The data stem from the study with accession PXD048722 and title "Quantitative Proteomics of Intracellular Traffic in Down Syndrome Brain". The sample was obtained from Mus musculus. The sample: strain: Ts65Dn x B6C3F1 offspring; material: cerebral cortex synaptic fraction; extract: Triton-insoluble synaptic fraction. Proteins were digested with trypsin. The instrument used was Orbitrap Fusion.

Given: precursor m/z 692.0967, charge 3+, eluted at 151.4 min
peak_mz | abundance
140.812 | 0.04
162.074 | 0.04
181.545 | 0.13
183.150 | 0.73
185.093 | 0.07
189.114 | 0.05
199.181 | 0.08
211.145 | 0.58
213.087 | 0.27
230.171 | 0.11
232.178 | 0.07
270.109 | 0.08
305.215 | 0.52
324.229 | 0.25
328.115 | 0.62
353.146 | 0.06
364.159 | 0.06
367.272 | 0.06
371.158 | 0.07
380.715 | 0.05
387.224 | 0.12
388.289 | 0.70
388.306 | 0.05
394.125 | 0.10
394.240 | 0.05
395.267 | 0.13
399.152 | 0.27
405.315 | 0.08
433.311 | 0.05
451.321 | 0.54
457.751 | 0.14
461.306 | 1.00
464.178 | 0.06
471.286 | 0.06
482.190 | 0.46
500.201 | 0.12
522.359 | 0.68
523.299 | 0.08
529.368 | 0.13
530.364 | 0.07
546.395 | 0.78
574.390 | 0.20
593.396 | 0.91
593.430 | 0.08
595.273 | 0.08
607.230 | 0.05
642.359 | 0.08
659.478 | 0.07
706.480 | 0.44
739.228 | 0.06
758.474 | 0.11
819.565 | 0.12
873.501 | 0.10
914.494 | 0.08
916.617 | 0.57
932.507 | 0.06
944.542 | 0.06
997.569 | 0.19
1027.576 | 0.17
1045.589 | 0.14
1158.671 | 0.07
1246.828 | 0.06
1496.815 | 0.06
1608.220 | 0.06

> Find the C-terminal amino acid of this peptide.
K, that is, lysine.

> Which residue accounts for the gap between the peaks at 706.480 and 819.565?
The residue matching the gap of 113.085 is leucine or isoleucine (L/I), residue mass 113.084.

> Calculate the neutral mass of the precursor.
Neutral mass: 2073.268 Da; formula: (m/z − 1.00728) × 3.

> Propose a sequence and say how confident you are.
  LK(+304.21)PDDATIPLLAAK(+304.21) | confident, 99%

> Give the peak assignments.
{"451.321": "y1", "522.359": "y2", "593.396": "y3", "706.480": "y4", "819.565": "y5", "916.617": "y6", "546.395": "b2", "758.474": "b4", "873.501": "b5", "944.542": "b6", "1045.589": "b7", "523.299": "b7++", "1158.671": "b8", "433.311": "y1-H2O", "529.368": "b2-NH3", "1027.576": "b7-H2O", "324.229": "int IPL", "328.115": "int PDD", "395.267": "int PLLA", "399.152": "int PDDA", "500.201": "int PDDAT", "305.215": "intact tag"}

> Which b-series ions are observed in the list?
b2, b4, b5, b6, b7 and b8.